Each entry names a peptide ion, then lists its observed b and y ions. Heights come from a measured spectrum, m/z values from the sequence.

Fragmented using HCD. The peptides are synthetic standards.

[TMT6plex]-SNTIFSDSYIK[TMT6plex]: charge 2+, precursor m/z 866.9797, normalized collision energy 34
{317.202, 26} b1
{376.276, 100} y1
{431.245, 26} b2
{489.360, 35} y2
{532.293, 59} b3
{645.377, 60} b4
{652.423, 15} y3
{739.455, 83} y4
{792.445, 34} b5
{854.482, 16} y5
{879.477, 13} b6
{941.514, 35} y6
{994.504, 60} b7
{1081.536, 14} b8
{1088.583, 47} y7
{1201.667, 14} y8
{1244.600, 21} b9
{1302.714, 7} y9
{1357.684, 17} b10
{1416.757, 6} y10

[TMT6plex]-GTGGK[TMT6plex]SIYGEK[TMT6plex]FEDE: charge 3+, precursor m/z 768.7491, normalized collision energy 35
{148.060, 3} y1
{263.087, 6} y2
{287.192, 34} b1
{388.239, 28} b2
{430.274, 41} b5(2+)
{445.261, 9} b3
{473.790, 78} b6(2+)
{502.282, 6} b4
{530.332, 100} b7(2+)
{611.863, 62} b8(2+)
{640.374, 19} b9(2+)
{704.895, 47} b10(2+)
{859.540, 3} b5
{883.524, 3} b11(2+)
{896.456, 22} y5
{901.982, 3} y11(2+)
{930.493, 6} y12(2+)
{946.572, 6} b6
{959.004, 12} y13(2+)
{1009.528, 19} y14(2+)
{1025.499, 6} y6
{1059.656, 6} b7
{1082.520, 25} y7
{1245.584, 9} y8

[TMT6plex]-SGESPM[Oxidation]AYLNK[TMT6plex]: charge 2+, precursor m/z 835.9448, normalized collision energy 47
{317.202, 44} b1
{374.224, 49} b2
{376.276, 49} y1
{490.319, 48} y2
{503.266, 100} b3
{590.298, 58} b4
{603.403, 22} y3
{687.351, 8} b5
{766.466, 10} y4
{837.503, 8} y5

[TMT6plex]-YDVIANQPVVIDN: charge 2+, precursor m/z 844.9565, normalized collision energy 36
{133.061, 16} y1
{248.088, 29} y2
{361.172, 8} y3
{393.234, 6} b1
{460.240, 4} y4
{508.260, 40} b2
{607.329, 70} b3
{656.361, 6} y6
{720.413, 100} b4
{791.450, 67} b5
{905.493, 41} b6
{1033.552, 81} b7
{1130.604, 3} b8
{1229.673, 7} b9
{1328.741, 2} b10

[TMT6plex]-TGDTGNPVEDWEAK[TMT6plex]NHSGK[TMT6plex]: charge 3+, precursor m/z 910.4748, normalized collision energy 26
{331.218, 16} b1
{376.276, 27} y1
{388.239, 5} b2
{433.297, 35} y2
{503.266, 92} b3
{520.329, 43} y3
{564.848, 14} y6(2+)
{600.367, 51} y7(2+)
{604.314, 14} b4
{657.388, 35} y4
{661.335, 16} b5
{664.888, 14} y8(2+)
{757.928, 100} y9(2+)
{771.431, 35} y5
{775.378, 81} b6
{815.441, 19} y10(2+)
{872.431, 8} b7
{879.962, 14} y11(2+)
{971.500, 16} b8
{978.023, 43} y13(2+)
{979.997, 22} b14(2+)
{1035.044, 5} y14(2+)
{1037.018, 22} b15(2+)
{1063.555, 11} y15(2+)
{1100.542, 19} b9
{1105.548, 24} b16(2+)
{1114.079, 38} y16(2+)
{1128.689, 11} y6
{1149.064, 5} b17(2+)
{1171.593, 5} y17(2+)
{1199.726, 11} y7
{1200.103, 11} y18(2+)
{1215.569, 68} b10
{1328.769, 5} y8
{1401.648, 8} b11
{1514.848, 8} y9
{1530.691, 11} b12
{1601.728, 5} b13
{1629.875, 3} y10
{1758.917, 3} y11

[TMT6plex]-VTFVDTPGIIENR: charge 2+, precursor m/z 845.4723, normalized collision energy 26
{175.119, 9} y1
{289.162, 30} y2
{329.239, 40} b1
{418.204, 3} y3
{430.286, 15} b2
{531.289, 3} y4
{577.355, 15} b3
{676.423, 17} b4
{701.394, 3} y6
{791.450, 100} b5
{798.447, 19} y7
{892.498, 22} b6
{899.495, 98} y8
{1014.521, 17} y9
{1046.572, 5} b8
{1113.590, 12} y10
{1159.656, 9} b9
{1260.658, 12} y11
{1272.740, 5} b10
{1361.706, 34} y12
{1401.783, 14} b11
{1515.826, 5} b12

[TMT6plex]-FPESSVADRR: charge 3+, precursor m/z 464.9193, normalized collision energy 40
{166.114, 72} y2(2+)
{175.119, 55} y1
{223.627, 5} y3(2+)
{259.146, 5} y4(2+)
{308.680, 5} y5(2+)
{331.220, 23} y2
{352.196, 5} y6(2+)
{377.239, 100} b1
{395.712, 21} y7(2+)
{446.247, 3} y3
{474.291, 3} b2
{508.760, 40} y9(2+)
{517.284, 6} y4
{603.334, 29} b3
{609.819, 3} b9(2+)
{690.366, 12} b4
{777.398, 13} b5
{790.417, 2} y7
{876.466, 2} b6
{1062.531, 4} b8